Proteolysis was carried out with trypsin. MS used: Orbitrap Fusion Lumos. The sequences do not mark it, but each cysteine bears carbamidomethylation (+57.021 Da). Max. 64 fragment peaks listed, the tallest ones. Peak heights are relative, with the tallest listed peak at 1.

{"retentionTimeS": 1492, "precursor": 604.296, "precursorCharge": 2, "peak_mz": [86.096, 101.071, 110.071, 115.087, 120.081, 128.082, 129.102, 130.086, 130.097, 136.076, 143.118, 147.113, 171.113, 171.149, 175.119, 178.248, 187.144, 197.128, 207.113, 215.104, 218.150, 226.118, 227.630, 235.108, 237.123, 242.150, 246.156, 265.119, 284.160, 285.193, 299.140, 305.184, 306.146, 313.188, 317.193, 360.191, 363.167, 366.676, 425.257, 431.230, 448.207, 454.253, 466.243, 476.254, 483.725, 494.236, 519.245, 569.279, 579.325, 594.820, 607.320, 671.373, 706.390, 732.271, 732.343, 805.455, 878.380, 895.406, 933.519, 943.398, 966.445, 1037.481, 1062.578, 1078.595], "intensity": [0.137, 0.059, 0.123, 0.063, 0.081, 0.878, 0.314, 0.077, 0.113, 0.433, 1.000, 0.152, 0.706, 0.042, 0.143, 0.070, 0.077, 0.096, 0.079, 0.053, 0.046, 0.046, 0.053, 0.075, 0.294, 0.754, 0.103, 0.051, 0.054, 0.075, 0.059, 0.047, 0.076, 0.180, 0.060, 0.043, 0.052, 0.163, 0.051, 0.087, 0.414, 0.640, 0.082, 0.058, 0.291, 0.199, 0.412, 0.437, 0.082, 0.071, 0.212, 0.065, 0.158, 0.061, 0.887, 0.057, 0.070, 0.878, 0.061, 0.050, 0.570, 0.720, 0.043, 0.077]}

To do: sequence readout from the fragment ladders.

Neutral precursor mass: 1206.577 Da, from m/z 604.296 at charge 2+.

y ladder, read from the C-terminal end, beginning with water plus a proton (19.018):
y1 175.119: +156.101 = R
y2 246.156: +71.037 = A
y3 317.193: +71.037 = A
y4 454.253: +137.060 = H
y5 569.279: +115.026 = D
y6 732.343: +163.064 = Y
y7 895.406: +163.063 = Y
y8 966.445: +71.039 = A
y9 1037.481: +71.036 = A
Last y -> MH+ (whole peptide): 170.10 = a gap that could be A + V, or G + L/I

b series, N-terminal residue first, counted from a proton (1.007):
b2 171.113: +170.106 = a gap that could be A + V, or G + L/I
b3 242.150: +71.037 = A
b4 313.188: +71.038 = A
b5 476.254: +163.066 = Y

Reading, N- to C-terminus: [gap 170.106]AAYYDHAAR (unresolved stretches are given as masses).

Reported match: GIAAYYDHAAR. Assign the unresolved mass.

170.106 = GI (calculated 170.106)
Whole peptide: calculated 1206.578 Da, measured 1206.577.

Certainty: very high, 99%
Labelled peaks: {"175.12": "y1", "246.16": "y2", "317.19": "y3", "454.25": "y4", "569.28": "y5", "732.34": "y6", "366.68": "y6++", "895.41": "y7", "448.21": "y7++", "966.45": "y8", "483.73": "y8++", "1037.48": "y9", "519.25": "y9++", "171.11": "b2", "242.15": "b3", "313.19": "b4", "476.25": "b5", "878.38": "y7-NH3", "143.12": "a2", "285.19": "a4", "207.11": "int(AY-CO)", "235.11": "int(AY)", "306.15": "int(AAY)", "86.10": "immonium L/I", "110.07": "immonium H", "136.08": "immonium Y"}